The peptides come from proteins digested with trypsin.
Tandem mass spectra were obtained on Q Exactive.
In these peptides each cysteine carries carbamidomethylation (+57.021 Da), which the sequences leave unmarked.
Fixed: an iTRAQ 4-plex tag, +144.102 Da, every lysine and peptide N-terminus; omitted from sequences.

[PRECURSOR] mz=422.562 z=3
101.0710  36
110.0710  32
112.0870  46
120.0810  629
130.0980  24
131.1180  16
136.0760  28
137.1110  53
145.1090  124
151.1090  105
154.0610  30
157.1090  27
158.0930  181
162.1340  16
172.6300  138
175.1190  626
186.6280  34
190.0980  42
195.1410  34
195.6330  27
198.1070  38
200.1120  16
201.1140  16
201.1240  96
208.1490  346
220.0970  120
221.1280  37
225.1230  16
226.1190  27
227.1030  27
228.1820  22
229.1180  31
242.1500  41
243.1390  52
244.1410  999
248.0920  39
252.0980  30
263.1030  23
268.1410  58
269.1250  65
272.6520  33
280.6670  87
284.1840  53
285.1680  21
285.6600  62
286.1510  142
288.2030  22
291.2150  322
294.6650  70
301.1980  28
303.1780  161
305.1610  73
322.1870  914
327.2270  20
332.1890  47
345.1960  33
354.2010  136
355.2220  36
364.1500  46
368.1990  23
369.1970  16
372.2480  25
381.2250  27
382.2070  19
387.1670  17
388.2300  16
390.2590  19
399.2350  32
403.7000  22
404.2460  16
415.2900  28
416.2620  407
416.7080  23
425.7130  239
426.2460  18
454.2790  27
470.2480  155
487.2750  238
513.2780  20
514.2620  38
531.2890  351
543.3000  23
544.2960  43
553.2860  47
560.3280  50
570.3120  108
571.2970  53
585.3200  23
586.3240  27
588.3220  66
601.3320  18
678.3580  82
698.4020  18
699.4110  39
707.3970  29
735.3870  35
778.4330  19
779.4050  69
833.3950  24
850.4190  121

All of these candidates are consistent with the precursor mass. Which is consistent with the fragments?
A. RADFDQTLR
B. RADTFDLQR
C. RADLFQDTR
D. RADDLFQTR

RADTFDLQR, option B.

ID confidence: high
Assignments: 101.0710 (Q immonium); 112.0870 (R-NH3 immonium); 120.0810 (F immonium); 145.1090 (cleaved tag); 151.1090 (b1++); 157.1090 (y1-H2O); 158.0930 (y1-NH3); 175.1190 (y1); 186.6280 (b2++); 201.1240 (internal DL-CO); 229.1180 (internal DL); 242.1500 (internal LQ); 244.1410 (b3++); 263.1030 (internal FD); 285.1680 (y2-H2O); 285.6600 (b4-H2O++); 286.1510 (y2-NH3); 294.6650 (b4++); 303.1780 (y2); 355.2220 (b2-NH3); 364.1500 (internal DTF); 368.1990 (b5++); 372.2480 (b2); 399.2350 (y3-NH3); 416.2620 (y3); 416.7080 (b6-H2O++); 425.7130 (b6++); 470.2480 (b3-NH3); 487.2750 (b3); 513.2780 (y4-H2O); 514.2620 (y4-NH3); 531.2890 (y4); 560.3280 (a4); 570.3120 (b4-H2O); 571.2970 (b4-NH3); 588.3220 (b4); 678.3580 (y5); 707.3970 (a5); 735.3870 (b5); 779.4050 (y6); 833.3950 (b6-NH3); 850.4190 (b6)